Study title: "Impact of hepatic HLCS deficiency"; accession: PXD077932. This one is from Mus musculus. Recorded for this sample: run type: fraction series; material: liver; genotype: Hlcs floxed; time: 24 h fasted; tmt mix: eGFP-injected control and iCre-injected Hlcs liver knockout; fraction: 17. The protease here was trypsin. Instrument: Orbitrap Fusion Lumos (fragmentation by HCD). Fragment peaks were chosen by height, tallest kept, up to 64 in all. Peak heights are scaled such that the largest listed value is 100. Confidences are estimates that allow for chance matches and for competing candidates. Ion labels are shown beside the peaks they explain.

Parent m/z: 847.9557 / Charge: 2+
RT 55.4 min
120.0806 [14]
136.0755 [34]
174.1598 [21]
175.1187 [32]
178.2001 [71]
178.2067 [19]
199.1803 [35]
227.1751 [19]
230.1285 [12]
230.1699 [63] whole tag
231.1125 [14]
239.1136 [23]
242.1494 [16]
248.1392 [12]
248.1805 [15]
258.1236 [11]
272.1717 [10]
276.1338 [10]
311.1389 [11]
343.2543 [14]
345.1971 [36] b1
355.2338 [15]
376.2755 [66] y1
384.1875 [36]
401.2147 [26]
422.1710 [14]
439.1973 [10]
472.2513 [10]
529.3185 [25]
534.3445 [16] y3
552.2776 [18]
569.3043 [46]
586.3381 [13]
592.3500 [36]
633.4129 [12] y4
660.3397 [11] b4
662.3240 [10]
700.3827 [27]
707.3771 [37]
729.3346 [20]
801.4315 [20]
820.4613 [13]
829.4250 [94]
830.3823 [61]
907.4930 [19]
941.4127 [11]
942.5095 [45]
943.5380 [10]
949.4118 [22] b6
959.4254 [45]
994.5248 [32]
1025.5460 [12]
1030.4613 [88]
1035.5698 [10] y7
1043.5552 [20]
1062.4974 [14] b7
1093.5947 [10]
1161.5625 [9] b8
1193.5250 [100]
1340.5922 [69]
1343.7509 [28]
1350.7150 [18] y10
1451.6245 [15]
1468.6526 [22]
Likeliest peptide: (tmt)-N(deam)SLDC(cam)EIVSAK(tmt)
P(correct): 75%
Not ruled out: anything else - 25%